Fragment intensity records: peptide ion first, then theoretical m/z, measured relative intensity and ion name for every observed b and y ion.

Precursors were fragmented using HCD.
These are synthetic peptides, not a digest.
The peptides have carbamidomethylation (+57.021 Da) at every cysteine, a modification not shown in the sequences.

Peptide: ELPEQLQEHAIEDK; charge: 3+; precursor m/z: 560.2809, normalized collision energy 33
147.113;454 y1
243.134;374 b2
262.140;838 y2
356.685;158 y6++
391.182;356 y3
485.235;71 y8++
504.266;352 y4
541.777;322 y9++
575.304;456 y5
588.288;233 b10++
597.288;697 b5
605.807;302 y10++
670.328;434 y11++
712.362;388 y6
718.854;999 y12++
841.405;341 y7
969.464;389 y8
1082.548;407 y9
1175.569;137 b10
1210.606;176 y10
1339.649;138 y11

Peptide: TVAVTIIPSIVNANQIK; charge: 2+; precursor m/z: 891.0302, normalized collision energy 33
147.113;61 y1
201.123;294 b2
260.197;24 y2
272.160;417 b3
371.229;114 b4
450.269;77 y8++
472.277;69 b5
502.298;82 y4
573.336;91 y5
585.361;64 b6
687.378;140 y6
786.447;88 y7
899.531;31 y8
986.563;47 y9
1083.616;999 y10
1196.700;261 y11
1309.784;66 y12
1410.832;151 y13
1509.900;31 y14
1580.937;21 y15

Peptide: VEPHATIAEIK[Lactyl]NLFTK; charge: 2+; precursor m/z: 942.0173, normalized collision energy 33
147.113;228 y1
229.118;214 b2
248.160;371 y2
395.229;403 y3
463.230;254 b4
508.313;180 y4
534.267;311 b5
622.356;337 y5
631.343;111 b11++
635.315;165 b6
748.399;103 b7
779.435;484 y13++
822.472;312 y6
827.962;928 y14++
935.556;239 y7
948.479;206 b9
1061.563;200 b10
1064.599;301 y8
1135.636;999 y9
1248.720;459 y10
1261.679;202 b11
1349.767;821 y11
1375.722;86 b12
1420.805;918 y12
1557.864;243 y13
1654.916;116 y14

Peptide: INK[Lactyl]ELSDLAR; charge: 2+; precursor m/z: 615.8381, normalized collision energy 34
175.119;152 y1
228.134;132 b2
246.156;72 y2
359.240;293 y3
428.250;270 b3
474.267;117 y4
493.264;19 b8++
502.275;128 y8++
557.293;63 b4
559.296;48 y9++
561.299;507 y5
670.377;7 b5
674.383;848 y6
803.426;999 y7
985.520;20 b8
1003.542;759 y8
1117.585;295 y9

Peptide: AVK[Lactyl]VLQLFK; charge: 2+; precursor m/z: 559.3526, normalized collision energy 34
147.113;553 y1
171.113;385 b2
294.181;436 y2
371.229;564 b3
407.265;266 y3
474.300;288 y7++
535.324;315 y4
648.408;813 y5
747.476;999 y6
947.592;880 y7

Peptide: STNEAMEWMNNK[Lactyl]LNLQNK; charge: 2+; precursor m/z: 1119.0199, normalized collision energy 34
147.113;265 y1
189.087;131 b2
261.156;831 y2
303.130;231 b3
389.214;351 y3
432.173;466 b4
502.298;538 y4
503.210;298 b5
616.341;999 y5
634.250;71 b6
729.425;626 y6
763.293;103 b7
929.541;223 y7
949.372;56 b8
1043.584;163 y8
1157.627;354 y9
1288.668;431 y10
1474.747;240 y11
1603.790;162 y12

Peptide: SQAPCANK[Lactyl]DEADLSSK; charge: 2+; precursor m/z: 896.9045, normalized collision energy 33
147.113;100 y1
216.098;999 b2
234.145;146 y2
287.135;300 b3
321.177;283 y3
434.261;199 y4
549.288;105 y5
620.325;164 y6
749.368;192 y7
864.395;275 y8
1064.511;201 y9
1178.554;241 y10
1244.521;39 b11
1249.591;318 y11

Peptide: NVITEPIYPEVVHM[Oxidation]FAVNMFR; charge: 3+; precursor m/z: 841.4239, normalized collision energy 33
175.119;509 y1
214.119;999 b2
284.139;21 y4++
327.203;368 b3
428.250;104 b4
453.228;27 y3
516.244;217 y8++
567.271;85 y4
584.773;69 y9++
666.339;96 y5
737.376;87 y6
748.363;62 y12++
796.889;443 y13++
878.421;267 y14++
884.445;181 y7
983.489;232 y16++
1031.480;124 y8
1035.522;59 b18++
1168.539;193 y9
1204.611;150 y20++
1267.607;148 y10
1366.676;43 y11
1592.771;393 y13
1755.835;53 y14

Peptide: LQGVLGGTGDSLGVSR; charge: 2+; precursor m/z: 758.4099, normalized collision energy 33
175.119;175 y1
242.150;457 b2
262.151;67 y2
299.171;525 b3
361.219;16 y3
398.240;144 b4
418.241;63 y4
511.324;19 b5
531.325;35 y5
618.357;327 y6
733.384;37 y7
790.405;148 y8
891.453;98 y9
948.474;260 y10
1005.496;999 y11
1118.580;838 y12
1155.600;21 b13
1217.648;70 y13
1274.670;531 y14

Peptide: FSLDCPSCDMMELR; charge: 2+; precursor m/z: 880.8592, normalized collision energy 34
175.119;201 y1
235.108;172 b2
288.203;175 y2
348.192;20 b3
417.246;46 y3
463.219;99 b4
548.286;54 y4
569.738;91 y9++
623.249;10 b5
649.753;59 y10++
679.327;245 y5
794.354;91 y6
954.384;106 y7
1041.416;183 y8
1138.469;999 y9
1298.500;241 y10
1413.527;205 y11
1526.611;42 y12
1613.643;13 y13

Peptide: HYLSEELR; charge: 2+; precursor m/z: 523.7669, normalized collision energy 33
175.119;143 y1
288.203;252 y2
301.130;493 b2
414.214;43 b3
417.246;58 y3
455.237;26 y7++
501.246;8 b4
546.288;29 y4
630.288;20 b5
633.320;281 y5
746.404;999 y6
759.331;59 b6
872.415;14 b7
909.468;931 y7

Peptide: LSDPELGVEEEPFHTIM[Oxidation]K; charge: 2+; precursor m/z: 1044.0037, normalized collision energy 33
147.113;92 y1
201.123;105 b2
294.148;494 y2
316.150;282 b3
407.232;192 y3
413.203;63 b4
508.280;350 y4
542.246;672 b5
645.339;274 y5
655.330;275 b6
712.351;196 b7
716.842;63 y12++
773.385;202 y13++
792.407;73 y6
811.420;213 b8
886.432;533 y15++
889.460;902 y7
1018.503;286 y8
1147.545;308 y9
1198.547;70 b11
1276.588;769 y10
1375.656;282 y11
1432.678;999 y12
1545.762;299 y13